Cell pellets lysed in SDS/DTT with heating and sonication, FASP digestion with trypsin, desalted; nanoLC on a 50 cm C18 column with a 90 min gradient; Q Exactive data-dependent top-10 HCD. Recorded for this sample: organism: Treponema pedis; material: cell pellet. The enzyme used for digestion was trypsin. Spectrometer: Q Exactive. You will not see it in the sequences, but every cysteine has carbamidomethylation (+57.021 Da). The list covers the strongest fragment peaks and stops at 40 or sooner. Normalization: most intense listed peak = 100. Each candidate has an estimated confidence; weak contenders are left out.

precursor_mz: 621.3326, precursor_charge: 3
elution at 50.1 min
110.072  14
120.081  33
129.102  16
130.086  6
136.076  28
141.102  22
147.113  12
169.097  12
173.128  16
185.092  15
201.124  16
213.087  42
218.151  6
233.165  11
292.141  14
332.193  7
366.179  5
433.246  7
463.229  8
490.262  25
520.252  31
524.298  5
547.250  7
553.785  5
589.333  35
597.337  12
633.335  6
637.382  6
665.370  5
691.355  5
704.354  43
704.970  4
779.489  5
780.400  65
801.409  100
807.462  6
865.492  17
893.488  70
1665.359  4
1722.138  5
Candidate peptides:
  FIGPHIDIPAPDVGTNAK | 99%
Modified residues: none; Molecular formula: C85H132N22O25; Cleavages seen: 11 of 17; Residues the ladder does not order: F1-I6, P9-A10
Ion assignments: 110.072 is imm. H, 120.081 is imm. F, 129.102 is y1-H2O, 130.086 is y1-NH3, 141.102 is int PA-CO, 147.113 is y1, 169.097 is int PA, 185.092 is int PD-CO, 201.124 is y2-NH3, 213.087 is int PD, 218.151 is y2, 233.165 is a2, 292.141 is int GPH, 332.193 is y3, 366.179 is int HID, 433.246 is y4, 463.229 is int PHID, 490.262 is y5, 589.333 is y6, 637.382 is a6, 665.370 is b6, 704.354 is y7, 780.400 is b7, 801.409 is y8, 865.492 is a8, 893.488 is b8